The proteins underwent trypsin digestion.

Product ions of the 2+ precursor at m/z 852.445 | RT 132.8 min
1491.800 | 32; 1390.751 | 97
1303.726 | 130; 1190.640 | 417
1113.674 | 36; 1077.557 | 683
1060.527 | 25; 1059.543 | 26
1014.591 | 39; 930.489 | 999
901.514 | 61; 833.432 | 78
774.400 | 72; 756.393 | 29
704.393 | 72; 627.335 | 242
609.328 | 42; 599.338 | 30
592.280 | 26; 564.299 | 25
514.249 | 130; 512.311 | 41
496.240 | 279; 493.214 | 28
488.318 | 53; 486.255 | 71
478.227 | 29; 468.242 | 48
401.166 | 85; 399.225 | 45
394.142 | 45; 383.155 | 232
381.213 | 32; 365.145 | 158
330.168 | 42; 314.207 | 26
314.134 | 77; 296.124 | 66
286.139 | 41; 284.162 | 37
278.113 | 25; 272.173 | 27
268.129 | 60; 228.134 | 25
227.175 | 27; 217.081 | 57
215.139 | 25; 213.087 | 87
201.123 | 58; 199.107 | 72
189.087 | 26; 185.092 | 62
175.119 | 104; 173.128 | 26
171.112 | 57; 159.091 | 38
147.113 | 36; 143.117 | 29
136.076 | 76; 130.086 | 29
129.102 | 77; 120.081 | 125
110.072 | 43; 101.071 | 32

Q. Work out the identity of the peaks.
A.
175.119,y(1) +R
488.318,y(4) +LSI
704.393,y(6) +SE
833.432,y(7) +E
930.489,y(8) +P
1077.557,y(9) +F
1190.640,y(10) +L
1303.726,y(11) +L
1390.751,y(12) +S
1491.800,y(13) +T
213.087,b(2) +DP
314.134,b(3) +T
401.166,b(4) +S
514.249,b(5) +L
627.335,b(6) +L
774.400,b(7) +F
1059.543,y(9)-H2O
1060.527,y(9)-NH3
296.124,b(3)-H2O
383.155,b(4)-H2O
496.240,b(5)-H2O
609.328,b(6)-H2O
756.393,b(7)-H2O
185.092,a(2)
286.139,a(3)
486.255,a(5)
599.338,a(6)
171.112,internal PT-CO
173.128,internal SL-CO
189.087,internal TS
199.107,internal PT
201.123,internal SL
217.081,internal ES
227.175,internal LL
314.207,internal SLL
330.168,internal SEL
399.225,internal PTSL
512.311,internal PTSLL
120.081,imm F

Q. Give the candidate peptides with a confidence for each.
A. DPTSLLFPESELSIR (99%)

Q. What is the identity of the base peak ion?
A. The m/z 930.489 peak is y(8), meaning the last 8 residues (PESELSIR), charge 1+.

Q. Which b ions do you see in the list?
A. b2, b3, b4, b5, b6 and b7.

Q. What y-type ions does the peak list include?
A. y1, y4, y6, y7, y8, y9, y10, y11, y12 and y13.

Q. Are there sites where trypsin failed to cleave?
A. Missed cleavages: none.